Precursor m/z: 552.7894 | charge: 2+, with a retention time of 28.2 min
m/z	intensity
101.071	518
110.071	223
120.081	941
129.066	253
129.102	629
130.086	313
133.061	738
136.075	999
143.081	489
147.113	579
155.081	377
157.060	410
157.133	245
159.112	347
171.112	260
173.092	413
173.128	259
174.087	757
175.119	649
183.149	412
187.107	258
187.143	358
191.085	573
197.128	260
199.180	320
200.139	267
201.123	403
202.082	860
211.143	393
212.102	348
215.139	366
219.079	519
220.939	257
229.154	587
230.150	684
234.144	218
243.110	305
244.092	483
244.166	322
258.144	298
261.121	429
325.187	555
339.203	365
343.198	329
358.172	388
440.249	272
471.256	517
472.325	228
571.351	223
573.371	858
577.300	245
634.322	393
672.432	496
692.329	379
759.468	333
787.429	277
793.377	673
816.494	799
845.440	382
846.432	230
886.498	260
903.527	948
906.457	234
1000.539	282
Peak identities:
101.07	immonium Q
133.06	y_1
136.08	immonium Y
155.08	b_2-H2O
173.09	b_2
243.11	y_2-H2O
244.09	y_2-NH3
261.12	y_2
358.17	b_4
471.26	b_5
634.32	b_6
Hits:
#1 ATQGIYPLQN [99%]
Elemental formula: C49H77N13O16 | Theoretical neutral mass: 1103.5611 Da | Precursor mass error: +2.8 ppm | Intensity explained: 20% | Backbone bonds with an ion: 6 of 9 | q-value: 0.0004 | Observed mass: 1103.564 Da | Residues the ladder does not order: A1-T2, Q3-G4, P7-L8

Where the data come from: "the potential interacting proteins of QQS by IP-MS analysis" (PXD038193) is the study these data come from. The sample is from Arabidopsis thaliana. Conditions of this sample: material: anthers; time: flower stage 12-15; genotype: QQS overexpression (35S:QQS-GFP); extract: anti-GFP immunoprecipitation. Digest: trypsin. Spectra were acquired by HCD fragmentation; the instrument was LTQ.